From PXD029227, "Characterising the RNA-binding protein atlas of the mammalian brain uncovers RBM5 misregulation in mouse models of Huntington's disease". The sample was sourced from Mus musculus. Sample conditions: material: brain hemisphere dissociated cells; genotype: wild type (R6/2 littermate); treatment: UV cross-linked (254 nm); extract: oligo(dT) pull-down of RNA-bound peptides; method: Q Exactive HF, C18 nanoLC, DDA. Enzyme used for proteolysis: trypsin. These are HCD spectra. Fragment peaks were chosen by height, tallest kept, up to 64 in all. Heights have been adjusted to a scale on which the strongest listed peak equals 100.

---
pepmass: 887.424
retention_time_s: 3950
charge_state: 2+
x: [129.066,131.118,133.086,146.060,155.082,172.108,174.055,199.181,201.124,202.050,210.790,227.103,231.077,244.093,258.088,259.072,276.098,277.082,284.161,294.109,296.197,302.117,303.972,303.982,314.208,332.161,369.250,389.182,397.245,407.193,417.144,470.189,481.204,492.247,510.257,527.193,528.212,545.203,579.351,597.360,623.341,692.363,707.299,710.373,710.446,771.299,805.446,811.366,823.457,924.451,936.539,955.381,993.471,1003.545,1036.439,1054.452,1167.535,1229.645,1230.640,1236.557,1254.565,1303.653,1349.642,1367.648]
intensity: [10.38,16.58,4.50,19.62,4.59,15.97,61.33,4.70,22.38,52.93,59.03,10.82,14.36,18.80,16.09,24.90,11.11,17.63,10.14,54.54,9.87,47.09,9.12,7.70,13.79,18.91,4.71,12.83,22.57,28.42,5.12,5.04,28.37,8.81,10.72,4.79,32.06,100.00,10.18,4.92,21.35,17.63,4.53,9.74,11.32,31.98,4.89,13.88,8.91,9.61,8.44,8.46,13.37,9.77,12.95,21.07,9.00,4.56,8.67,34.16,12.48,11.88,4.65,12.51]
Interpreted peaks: y2 294.109; y3 407.193; y9 1003.545; y11 1229.645; b2 129.066; b3 244.093; b6 545.203; b8 771.299; b10 955.381; b11 1054.452; b12 1167.535; b13 1254.565; b14 1367.648; y2-18 276.098; y3-18 389.182; b6-18 527.193; b11-18 1036.439; b13-18 1236.557; b14-18 1349.642; internal PSV 284.161; internal LSL-18 296.197; internal P[+15.9949]GM 302.117; internal LSL 314.208; internal PSVL 397.245; internal DP[+15.9949]GM 417.144; internal PEPSV 510.257; internal P[+15.9949]GMPE 528.212; internal PSVLSL 597.360; internal PEPSVL 623.341
Peptide call: GADP[+15.9949]GMPEPSVLSLLW[+31.9898]G (weak, 45%); else GADPGM[+15.9949]PEPSVLSLLW[+31.9898]G (weak, 45%)
Source protein: Mitochondrial import receptor subunit TOM7 homolog (Tomm7, Q9D173)
Location: 39-55
Precursor neutral mass: 1772.833 Da